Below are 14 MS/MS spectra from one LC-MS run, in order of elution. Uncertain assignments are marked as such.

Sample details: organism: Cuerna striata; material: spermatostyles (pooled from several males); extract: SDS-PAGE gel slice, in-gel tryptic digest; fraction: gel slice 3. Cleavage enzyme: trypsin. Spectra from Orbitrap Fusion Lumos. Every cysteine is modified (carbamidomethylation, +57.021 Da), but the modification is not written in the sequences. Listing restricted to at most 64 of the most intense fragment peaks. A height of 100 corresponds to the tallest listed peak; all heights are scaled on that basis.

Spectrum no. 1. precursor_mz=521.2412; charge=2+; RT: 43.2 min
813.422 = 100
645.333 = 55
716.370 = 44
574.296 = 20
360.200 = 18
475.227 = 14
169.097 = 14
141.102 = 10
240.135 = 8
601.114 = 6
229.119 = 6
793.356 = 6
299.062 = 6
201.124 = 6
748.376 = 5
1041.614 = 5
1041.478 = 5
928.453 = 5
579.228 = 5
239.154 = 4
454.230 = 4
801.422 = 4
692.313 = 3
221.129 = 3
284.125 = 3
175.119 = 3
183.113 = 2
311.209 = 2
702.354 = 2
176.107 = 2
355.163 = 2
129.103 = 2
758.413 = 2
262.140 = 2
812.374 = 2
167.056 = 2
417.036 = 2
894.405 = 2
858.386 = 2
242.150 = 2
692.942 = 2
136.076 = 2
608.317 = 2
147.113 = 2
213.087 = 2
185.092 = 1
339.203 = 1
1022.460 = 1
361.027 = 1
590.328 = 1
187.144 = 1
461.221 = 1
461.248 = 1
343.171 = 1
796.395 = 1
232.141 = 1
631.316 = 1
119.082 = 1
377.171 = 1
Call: FTTLSDDDK
P(correct): 90%
Neutral mass: 1040.468 Da
What each peak is: y1 (147.113), y2 (262.140), y3 (377.171), y5 (579.228), y6 (692.313), y7 (793.356), y8 (894.405), y1-18 (129.103), a2 (221.129), p (1041.478)

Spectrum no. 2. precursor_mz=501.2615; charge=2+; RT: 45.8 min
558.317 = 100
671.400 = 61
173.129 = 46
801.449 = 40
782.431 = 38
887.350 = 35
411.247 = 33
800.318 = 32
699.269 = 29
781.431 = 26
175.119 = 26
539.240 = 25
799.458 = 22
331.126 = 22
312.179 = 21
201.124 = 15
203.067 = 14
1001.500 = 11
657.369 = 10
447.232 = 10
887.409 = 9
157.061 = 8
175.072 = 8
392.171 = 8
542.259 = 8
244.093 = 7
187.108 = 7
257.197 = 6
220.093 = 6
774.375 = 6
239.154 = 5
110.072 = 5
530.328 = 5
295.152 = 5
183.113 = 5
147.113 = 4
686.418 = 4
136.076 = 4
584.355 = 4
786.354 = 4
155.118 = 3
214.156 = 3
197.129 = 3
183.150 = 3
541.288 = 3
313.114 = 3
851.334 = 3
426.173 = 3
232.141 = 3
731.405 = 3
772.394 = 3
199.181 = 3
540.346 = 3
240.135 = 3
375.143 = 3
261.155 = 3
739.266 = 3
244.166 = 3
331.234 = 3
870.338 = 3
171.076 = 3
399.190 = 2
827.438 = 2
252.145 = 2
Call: SDQLFVHR
P(correct): 99%
Neutral mass: 1000.508 Da
What each peak is: y1 (175.119), y2 (312.179), y3 (411.247), y4 (558.317), y5 (671.400), y6 (799.458), b2 (203.067), b3 (331.126), y2-17 (295.152), y4-17 (541.288), y6-17 (782.431), b3-18 (313.114), a2 (175.072), int DQ (244.093), imm H (110.072)

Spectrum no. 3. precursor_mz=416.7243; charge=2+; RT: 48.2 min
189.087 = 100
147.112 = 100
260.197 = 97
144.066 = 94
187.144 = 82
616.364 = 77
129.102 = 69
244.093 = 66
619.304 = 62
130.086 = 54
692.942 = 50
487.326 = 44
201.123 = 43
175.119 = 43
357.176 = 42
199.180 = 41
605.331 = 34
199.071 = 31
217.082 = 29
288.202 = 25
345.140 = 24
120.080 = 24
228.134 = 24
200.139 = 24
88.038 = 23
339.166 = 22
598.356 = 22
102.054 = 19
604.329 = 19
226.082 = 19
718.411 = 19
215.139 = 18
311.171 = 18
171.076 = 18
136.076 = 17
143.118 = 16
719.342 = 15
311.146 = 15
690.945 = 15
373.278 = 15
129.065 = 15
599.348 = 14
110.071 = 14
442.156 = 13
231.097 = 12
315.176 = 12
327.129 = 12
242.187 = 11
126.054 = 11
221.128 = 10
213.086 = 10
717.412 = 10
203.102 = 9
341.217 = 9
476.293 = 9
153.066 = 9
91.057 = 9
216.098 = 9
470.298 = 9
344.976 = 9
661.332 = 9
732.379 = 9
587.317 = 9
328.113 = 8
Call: DTENILK
P(correct): 99%
Neutral mass: 831.434 Da
What each peak is: y1 (147.112), y2 (260.197), y3 (373.278), y4 (487.326), y5 (616.364), y6 (717.412), b2 (217.082), y1-18 (129.102), y1-17 (130.086), y2-18 (242.187), y4-17 (470.298), y5-18 (598.356), y5-17 (599.348), b2-18 (199.071), b3-18 (328.113), b4-18 (442.156), a1 (88.038), a2 (189.087), int TEN-18 (327.129), int ENI-18 (339.166), int NIL (341.217), int TEN (345.140), int ENI (357.176), imm E (102.054)

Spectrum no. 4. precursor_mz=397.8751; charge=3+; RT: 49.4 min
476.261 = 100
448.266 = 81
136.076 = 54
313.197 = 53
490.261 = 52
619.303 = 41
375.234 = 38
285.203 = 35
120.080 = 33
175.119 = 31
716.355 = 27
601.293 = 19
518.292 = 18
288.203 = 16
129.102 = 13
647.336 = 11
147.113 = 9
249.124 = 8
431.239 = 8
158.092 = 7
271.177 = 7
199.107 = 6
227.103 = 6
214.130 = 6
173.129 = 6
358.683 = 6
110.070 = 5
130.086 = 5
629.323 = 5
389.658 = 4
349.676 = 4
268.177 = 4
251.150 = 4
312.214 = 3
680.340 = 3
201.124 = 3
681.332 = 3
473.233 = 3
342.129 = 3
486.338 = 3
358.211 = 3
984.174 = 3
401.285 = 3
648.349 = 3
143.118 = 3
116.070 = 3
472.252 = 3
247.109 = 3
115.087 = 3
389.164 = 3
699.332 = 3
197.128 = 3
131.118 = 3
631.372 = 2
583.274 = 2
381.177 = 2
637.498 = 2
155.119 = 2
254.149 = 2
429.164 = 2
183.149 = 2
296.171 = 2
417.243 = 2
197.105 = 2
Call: RGVYPEDSLR
P(correct): 99%
Neutral mass: 1190.603 Da
What each peak is: y1 (175.119), y2 (288.203), y3 (375.234), y4 (490.261), y5 (619.303), y6 (716.355), y6^2 (358.683), b2 (214.130), b3 (313.197), b4 (476.261), y1-17 (158.092), y2-17 (271.177), y3-17 (358.211), y4-18 (472.252), y4-17 (473.233), y5-18 (601.293), y6-17 (699.332), y6-18^2 (349.676), b2-17 (197.105), b3-17 (296.171), a3 (285.203), a4 (448.266), int SL-28 (173.129), int PE-28 (199.107), int SL (201.124), int PE (227.103), int PED (342.129), int PEDS (429.164), imm Y (136.076)

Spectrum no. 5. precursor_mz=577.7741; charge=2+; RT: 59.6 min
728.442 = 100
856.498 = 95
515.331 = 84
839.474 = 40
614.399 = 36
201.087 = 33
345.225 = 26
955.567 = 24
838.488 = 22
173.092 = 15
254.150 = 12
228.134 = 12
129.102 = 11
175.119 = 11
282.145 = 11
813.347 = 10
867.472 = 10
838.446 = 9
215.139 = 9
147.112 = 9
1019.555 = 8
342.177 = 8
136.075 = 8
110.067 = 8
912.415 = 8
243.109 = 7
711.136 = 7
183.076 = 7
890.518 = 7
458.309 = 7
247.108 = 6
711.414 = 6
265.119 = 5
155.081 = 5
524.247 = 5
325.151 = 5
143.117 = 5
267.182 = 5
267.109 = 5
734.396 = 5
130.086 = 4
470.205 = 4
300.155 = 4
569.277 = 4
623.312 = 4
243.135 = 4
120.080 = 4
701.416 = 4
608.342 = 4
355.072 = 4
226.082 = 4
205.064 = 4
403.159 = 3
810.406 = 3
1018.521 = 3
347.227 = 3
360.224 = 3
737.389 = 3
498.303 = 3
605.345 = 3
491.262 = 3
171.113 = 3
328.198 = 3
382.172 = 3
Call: ELVDEVCYK
P(correct): 90%
Neutral mass: 1153.534 Da
What each peak is: y1 (147.112), y3 (470.205), y4 (569.277), y6 (813.347), y7 (912.415), b2 (243.135), y1-18 (129.102), y1-17 (130.086), a2 (215.139), imm Y (136.075)
Looks chimeric with: EAVQNVGIGIR/2 at m/z 578.33, with y1 (175.119), b2 (201.087), b3 (300.155), y3 (345.225), y4 (458.309), y5 (515.331), y6 (614.399), y7 (728.442), y8 (856.498), y9 (955.567)

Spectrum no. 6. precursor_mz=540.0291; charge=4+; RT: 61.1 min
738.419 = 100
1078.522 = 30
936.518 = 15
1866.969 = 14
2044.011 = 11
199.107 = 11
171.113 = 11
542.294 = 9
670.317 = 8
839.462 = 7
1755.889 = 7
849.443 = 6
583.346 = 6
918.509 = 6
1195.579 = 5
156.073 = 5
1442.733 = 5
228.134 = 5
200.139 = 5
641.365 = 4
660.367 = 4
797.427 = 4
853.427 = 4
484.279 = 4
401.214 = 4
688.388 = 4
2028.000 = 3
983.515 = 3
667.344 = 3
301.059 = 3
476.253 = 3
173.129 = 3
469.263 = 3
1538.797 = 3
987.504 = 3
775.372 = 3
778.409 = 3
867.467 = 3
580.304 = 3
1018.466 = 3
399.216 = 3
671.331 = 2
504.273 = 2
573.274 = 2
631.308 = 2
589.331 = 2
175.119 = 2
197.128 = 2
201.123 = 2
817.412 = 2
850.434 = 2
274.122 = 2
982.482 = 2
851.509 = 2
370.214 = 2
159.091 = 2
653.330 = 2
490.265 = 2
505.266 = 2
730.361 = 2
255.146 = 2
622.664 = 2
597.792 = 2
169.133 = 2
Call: LCQSILHNAHSVHAVSNAAK
P(correct): 99%
Neutral mass: 2156.087 Da
What each peak is: y5 (490.265), y6 (589.331), y7 (660.367), y8 (797.427), y8^2 (399.216), y13^2 (653.330), y14 (1442.733), y15^2 (778.409), y19 (2044.011), b2 (274.122), b11^2 (631.308), y2-18 (200.139), y2-17 (201.123), y15-17 (1538.797), y18-17 (1866.969)

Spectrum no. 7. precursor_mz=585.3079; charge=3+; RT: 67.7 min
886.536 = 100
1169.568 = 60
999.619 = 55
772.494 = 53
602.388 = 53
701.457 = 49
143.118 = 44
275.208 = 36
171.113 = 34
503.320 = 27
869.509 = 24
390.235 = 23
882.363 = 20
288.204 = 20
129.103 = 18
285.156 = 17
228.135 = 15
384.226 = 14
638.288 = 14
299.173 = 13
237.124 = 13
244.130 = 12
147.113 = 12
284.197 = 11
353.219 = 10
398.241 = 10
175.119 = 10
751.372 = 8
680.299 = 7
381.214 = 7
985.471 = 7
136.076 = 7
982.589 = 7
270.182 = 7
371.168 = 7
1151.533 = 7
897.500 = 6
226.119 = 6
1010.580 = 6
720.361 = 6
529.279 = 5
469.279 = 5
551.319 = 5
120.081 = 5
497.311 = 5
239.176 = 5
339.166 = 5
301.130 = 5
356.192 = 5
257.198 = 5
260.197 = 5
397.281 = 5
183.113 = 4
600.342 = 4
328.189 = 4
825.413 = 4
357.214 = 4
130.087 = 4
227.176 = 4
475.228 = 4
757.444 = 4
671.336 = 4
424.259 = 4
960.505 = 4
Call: KGENEIPGLTDNTIPR
P(correct): 65%
Runners-up: something unlisted, probability 35%
Neutral mass: 1752.902 Da
What each peak is: y1 (175.119), y5 (600.342), b6 (671.336), b8 (825.413), y4-17 (469.279), b7-17 (751.372)
Looks chimeric with: GLLNAVVIDKK/2 at m/z 585.37, with y1 (147.113), b2 (171.113), y2 (275.208), b3 (284.197), y3 (390.235), b4 (398.241), y4 (503.320), y5 (602.388), y6 (701.457), y7 (772.494), y8 (886.536), y9 (999.619)

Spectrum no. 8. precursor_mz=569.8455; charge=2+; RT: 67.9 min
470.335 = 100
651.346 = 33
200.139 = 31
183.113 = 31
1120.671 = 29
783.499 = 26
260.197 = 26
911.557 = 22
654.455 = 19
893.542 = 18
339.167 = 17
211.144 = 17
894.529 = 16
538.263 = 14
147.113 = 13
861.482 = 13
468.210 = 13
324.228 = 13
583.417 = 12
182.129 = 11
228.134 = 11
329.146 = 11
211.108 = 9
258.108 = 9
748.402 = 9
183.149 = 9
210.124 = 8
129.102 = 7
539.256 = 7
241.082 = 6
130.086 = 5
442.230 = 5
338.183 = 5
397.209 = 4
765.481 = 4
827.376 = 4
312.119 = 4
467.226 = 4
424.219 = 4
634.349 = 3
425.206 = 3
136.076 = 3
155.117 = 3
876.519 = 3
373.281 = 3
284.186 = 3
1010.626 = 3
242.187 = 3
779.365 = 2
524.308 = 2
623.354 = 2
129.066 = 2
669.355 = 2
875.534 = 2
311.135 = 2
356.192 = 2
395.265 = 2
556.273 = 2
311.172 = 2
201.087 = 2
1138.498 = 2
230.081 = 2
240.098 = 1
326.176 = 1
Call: QVQEAIPIIK
P(correct): 99%
Neutral mass: 1137.676 Da
What each peak is: y1 (147.113), y2 (260.197), y3 (373.281), y4 (470.335), y5 (583.417), y6 (654.455), y7 (783.499), y8 (911.557), y9 (1010.626), b2 (228.134), b3 (356.192), b5 (556.273), b6 (669.355), y1-18 (129.102), y1-17 (130.086), y2-18 (242.187), y7-18 (765.481), y8-18 (893.542), y8-17 (894.529), b2-18 (210.124), b2-17 (211.108), b3-18 (338.183), b3-17 (339.167), b4-18 (467.226), b4-17 (468.210), b5-18 (538.263), b6-18 (651.346), b7-18 (748.402), b8-18 (861.482), a2 (200.139), int IP-28 (183.149), int EA (201.087), int IP (211.144), int QE-18 (240.098), int QE (258.108), int QEA-18 (311.135), int IPI (324.228), int QEA (329.146), int AIPI (395.265), int QEAI (442.230)

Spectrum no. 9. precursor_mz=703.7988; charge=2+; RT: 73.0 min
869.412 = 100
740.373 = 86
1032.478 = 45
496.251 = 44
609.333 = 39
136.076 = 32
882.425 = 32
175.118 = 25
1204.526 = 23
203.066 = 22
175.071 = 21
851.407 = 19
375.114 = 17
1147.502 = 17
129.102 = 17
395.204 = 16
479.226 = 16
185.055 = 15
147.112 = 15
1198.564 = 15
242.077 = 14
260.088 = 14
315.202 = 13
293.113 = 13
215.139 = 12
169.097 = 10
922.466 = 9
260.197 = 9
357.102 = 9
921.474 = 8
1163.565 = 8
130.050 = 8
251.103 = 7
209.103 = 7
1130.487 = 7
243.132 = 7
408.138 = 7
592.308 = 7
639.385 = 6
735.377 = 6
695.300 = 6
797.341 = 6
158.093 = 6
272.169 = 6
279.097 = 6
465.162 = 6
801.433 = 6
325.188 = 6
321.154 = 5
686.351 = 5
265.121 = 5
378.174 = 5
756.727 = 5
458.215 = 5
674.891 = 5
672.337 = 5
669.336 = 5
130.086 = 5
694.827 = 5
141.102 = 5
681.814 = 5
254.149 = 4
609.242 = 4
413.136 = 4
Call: DSGDYEMITGYR
P(correct): 99%
Neutral mass: 1405.583 Da
What each peak is: y1 (175.118), y3 (395.204), y4 (496.251), y5 (609.333), y6 (740.373), y7 (869.412), y8 (1032.478), y9 (1147.502), y10 (1204.526), b2 (203.066), b3 (260.088), b4 (375.114), y1-17 (158.093), y2-17 (321.154), y3-17 (378.174), y4-17 (479.226), y5-17 (592.308), y7-18 (851.407), y9-17 (1130.487), b2-18 (185.055), b3-18 (242.077), b4-18 (357.102), a2 (175.071), int IT (215.139), int DY-28 (251.103), int DY (279.097), int YE (293.113), int DYE (408.138), int GDYE (465.162), imm Y (136.076)

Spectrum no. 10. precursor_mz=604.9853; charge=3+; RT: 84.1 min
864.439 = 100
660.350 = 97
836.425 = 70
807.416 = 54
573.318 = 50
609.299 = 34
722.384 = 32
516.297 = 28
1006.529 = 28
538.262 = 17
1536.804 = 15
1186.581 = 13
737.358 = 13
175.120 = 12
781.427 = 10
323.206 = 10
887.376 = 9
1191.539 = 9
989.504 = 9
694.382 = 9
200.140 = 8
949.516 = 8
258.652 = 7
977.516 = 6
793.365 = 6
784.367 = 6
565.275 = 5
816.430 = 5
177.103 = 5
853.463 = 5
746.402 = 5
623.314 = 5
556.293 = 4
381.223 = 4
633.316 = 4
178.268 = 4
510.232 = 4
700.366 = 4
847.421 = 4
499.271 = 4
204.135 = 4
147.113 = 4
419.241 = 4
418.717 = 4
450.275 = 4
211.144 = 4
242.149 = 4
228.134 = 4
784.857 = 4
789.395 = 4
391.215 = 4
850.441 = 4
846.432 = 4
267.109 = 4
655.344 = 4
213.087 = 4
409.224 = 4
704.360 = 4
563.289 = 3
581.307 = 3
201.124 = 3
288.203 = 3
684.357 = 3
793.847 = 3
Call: VTAHEAINLGFSGPMLR
P(correct): 99%
Neutral mass: 1811.934 Da
What each peak is: y1 (175.120), y2 (288.203), y3 (419.241), y4 (516.297), y4^2 (258.652), y5 (573.318), y6 (660.350), y7 (807.416), y8 (864.439), y9 (977.516), b2 (201.124), b4 (409.224), b5 (538.262), b6 (609.299), b7 (722.384), b8 (836.425), b8^2 (418.717), b9 (949.516), b10 (1006.529), y4-17 (499.271), y5-17 (556.293), y8-18 (846.432), y8-17 (847.421), b10-17 (989.504), a4 (381.223), a6 (581.307), int IN-28 (200.140), int IN (228.134), int HE (267.109)

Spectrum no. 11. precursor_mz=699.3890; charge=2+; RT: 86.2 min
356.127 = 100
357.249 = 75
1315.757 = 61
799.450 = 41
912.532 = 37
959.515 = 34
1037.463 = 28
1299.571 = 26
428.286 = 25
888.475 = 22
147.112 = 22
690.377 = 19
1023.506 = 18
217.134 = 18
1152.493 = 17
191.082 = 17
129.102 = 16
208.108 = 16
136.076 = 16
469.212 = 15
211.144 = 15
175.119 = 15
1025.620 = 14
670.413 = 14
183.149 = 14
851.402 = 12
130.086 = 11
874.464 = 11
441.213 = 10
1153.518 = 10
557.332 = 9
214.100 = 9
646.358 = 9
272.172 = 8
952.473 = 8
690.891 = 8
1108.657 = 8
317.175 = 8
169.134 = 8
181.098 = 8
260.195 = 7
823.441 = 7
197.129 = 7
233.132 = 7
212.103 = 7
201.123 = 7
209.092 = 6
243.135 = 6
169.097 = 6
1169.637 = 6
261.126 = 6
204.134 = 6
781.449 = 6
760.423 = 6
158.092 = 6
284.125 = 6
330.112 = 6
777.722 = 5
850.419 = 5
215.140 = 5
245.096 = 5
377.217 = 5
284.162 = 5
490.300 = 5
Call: QPM[+15.9949]LLELEAPLK
P(correct): 99%
Neutral mass: 1396.763 Da
What each peak is: y1 (147.112), y2 (260.195), y3 (357.249), y4 (428.286), y5 (557.332), y6 (670.413), y7 (799.450), y8 (912.532), y9 (1025.620), y1-18 (129.102), y1-17 (130.086), y7-18 (781.449), y10-64 (1108.657), b2-18 (208.108), b2-17 (209.092), b3-17 (356.127), b4-17 (469.212), b7-18 (823.441), b8-18 (952.473), b9-18 (1023.506), p-18^2 (690.377), int AP (169.097), int PL-28 (183.149), int PL (211.144), int LE-28 (215.140), int M[+15.9949]L-28 (233.132), int LE (243.135), int PM[+15.9949] (245.096), int M[+15.9949]L (261.126)

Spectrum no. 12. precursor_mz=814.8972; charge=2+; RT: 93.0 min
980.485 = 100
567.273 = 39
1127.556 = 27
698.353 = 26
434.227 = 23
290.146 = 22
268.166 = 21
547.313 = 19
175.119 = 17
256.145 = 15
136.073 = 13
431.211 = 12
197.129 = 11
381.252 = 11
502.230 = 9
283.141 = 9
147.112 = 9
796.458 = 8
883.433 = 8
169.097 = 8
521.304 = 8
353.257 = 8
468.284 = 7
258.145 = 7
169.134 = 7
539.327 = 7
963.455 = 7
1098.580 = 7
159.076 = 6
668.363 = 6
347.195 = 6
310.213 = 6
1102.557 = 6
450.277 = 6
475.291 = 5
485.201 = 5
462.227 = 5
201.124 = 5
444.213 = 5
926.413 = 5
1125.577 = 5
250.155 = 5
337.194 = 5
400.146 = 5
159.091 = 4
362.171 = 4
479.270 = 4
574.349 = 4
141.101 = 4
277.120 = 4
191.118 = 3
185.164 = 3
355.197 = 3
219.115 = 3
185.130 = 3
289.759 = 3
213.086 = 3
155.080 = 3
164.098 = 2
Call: FAPWFPGQPVPDDR
P(correct): 99%
Neutral mass: 1627.780 Da
What each peak is: y1 (175.119), y2 (290.146), y4 (502.230), y6 (698.353), y8 (883.433), y9 (980.485), b2 (219.115), b10 (1127.556), y4-17 (485.201), y9-17 (963.455), a2 (191.118), int PGQ (283.141), int PWF (431.211), imm W (159.091)

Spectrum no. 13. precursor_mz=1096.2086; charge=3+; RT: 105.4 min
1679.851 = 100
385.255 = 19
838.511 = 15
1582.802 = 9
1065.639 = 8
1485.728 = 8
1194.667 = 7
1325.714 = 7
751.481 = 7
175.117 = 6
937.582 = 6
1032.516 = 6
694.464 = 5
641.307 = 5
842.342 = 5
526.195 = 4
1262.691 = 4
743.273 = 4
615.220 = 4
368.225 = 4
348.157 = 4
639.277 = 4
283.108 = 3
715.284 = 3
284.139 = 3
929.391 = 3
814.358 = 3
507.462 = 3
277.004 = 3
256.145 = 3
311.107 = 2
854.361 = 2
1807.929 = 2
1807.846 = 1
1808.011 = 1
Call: TVM[+15.9949]YSQLQPWSAAGAPPCMEQVSGPLVPLR
P(correct): 90%
Neutral mass: 3285.604 Da
What each peak is: y1 (175.117), y3 (385.255), y6 (694.464), y7 (751.481), y8 (838.511), y9 (937.582), y10 (1065.639), y11 (1194.667), y12 (1325.714), y13 (1485.728), y14 (1582.802), y15 (1679.851), y17 (1807.929), b3 (348.157), y3-17 (368.225), int PW-28 (256.145), int M[+15.9949]Y-28 (283.108), int PW (284.139), int M[+15.9949]Y (311.107), int M[+15.9949]YSQ (526.195), int PPCME (615.220)

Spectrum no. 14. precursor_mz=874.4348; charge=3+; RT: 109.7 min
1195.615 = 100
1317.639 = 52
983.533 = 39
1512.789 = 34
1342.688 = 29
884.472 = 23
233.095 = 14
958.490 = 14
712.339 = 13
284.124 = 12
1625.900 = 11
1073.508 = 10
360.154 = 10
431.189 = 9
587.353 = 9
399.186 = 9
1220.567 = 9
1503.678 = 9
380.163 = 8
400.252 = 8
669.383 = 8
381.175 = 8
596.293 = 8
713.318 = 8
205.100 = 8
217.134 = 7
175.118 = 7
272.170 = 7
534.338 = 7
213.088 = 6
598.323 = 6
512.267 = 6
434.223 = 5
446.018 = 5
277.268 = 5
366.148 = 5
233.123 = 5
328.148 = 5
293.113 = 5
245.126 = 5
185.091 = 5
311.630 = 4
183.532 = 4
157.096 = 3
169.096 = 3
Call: TMFAM[+15.9949]PETAIGLFPDVGASHFLPR
P(correct): 90%
Neutral mass: 2620.283 Da
What each peak is: y1 (175.118), y2 (272.170), y5 (669.383), y8 (884.472), y9 (983.533), y11 (1195.615), y12 (1342.688), y14 (1512.789), b2 (233.095), b3 (380.163), y8-17^2 (434.223), a2 (205.100), int VG (157.096), int PD-28 (185.091), int PD (213.088), int FP-28 (217.134), int FP (245.126), int PET (328.148), int FPD (360.154), int FAM[+15.9949] (366.148), int PETA (399.186), int PETAI (512.267)